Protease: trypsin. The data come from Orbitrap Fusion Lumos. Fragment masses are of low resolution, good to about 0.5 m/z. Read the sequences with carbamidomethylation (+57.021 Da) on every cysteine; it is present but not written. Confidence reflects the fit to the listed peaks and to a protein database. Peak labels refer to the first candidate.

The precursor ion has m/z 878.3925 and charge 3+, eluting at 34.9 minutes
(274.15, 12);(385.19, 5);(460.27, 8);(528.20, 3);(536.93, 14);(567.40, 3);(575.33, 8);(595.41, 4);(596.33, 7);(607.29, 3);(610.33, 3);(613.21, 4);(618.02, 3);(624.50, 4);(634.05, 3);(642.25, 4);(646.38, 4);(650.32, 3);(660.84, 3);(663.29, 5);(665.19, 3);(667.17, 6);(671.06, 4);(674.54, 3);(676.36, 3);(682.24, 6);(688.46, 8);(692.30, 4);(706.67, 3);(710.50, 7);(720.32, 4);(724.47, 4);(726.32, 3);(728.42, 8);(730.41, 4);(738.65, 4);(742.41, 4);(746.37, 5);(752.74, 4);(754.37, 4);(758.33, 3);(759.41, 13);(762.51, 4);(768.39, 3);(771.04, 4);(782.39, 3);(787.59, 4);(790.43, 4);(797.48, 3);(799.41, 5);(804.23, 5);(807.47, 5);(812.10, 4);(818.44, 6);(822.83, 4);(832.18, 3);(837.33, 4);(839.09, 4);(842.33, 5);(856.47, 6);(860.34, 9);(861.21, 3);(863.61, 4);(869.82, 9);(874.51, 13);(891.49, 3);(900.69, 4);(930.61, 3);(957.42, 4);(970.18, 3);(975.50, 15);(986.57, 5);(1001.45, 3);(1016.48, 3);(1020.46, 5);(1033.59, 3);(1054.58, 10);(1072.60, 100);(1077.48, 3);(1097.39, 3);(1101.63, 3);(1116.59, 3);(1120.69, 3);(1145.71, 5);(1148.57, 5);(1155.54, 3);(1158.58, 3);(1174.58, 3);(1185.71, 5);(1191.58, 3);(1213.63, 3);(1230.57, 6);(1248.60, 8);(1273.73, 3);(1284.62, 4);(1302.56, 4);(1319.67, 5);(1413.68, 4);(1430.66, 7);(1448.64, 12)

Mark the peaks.
274.15 = y2, 460.27 = y4, 575.33 = y5, 688.46 = y6, 759.41 = y7, 874.51 = y8, 975.50 = y9, 1072.60 = y10, 536.93 = y10++, 1185.71 = y11, 807.47 = y16++, 728.42 = b7, 891.49 = b8, 1020.46 = b9, 1191.58 = b11, 1248.60 = b12, 1319.67 = b13, 1448.64 = b14, 856.47 = y8-H2O, 1054.58 = y10-H2O, 1430.66 = b14-H2O

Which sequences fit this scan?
{"TGSGFYDYENGGAEIPTDAIDADVR": "secure"}

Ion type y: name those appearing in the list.
y2, y4, y5, y6, y7, y8, y9, y10, y11 and y16.

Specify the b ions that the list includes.
b7, b8, b9, b11, b12, b13 and b14.

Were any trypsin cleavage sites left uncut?
No, none.

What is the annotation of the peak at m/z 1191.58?
That peak, m/z 1191.58, is b11: the first 11 residues (TGSGFYDYENG), charge 1+.